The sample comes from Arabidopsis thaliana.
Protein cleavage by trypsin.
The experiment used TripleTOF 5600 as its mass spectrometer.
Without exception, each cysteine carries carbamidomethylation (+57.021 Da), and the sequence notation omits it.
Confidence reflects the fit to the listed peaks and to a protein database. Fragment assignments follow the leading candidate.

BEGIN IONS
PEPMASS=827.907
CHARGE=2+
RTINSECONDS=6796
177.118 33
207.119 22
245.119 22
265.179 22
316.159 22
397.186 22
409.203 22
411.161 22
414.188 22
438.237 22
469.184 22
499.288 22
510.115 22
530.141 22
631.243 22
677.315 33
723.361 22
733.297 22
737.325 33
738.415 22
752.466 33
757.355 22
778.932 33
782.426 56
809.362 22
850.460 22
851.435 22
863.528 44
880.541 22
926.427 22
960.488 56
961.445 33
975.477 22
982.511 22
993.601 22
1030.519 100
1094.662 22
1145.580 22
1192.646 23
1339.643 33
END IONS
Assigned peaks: 316.159 = b3, 411.161 = y3, 677.315 = b6, 752.466 = y8-H3PO4, 778.932 = p-H3PO4 2+, 850.460 = y8, 880.541 = y9-H3PO4, 960.488 = y9-H2O, 961.445 = y9-NH3, 975.477 = b9, 993.601 = y10-H3PO4, 1094.662 = y11-H3PO4, 1145.580 = b11, 1192.646 = y11, 1339.643 = y12
Proposed peptides:
1) TDVM[+15.9949]TLQGLGLVS[+79.9663]PK (high)
PTMs: oxidation on M4 and phosphorylation on S13
Elemental formula: C68H120N17O26PS
Matched intensity: 37%
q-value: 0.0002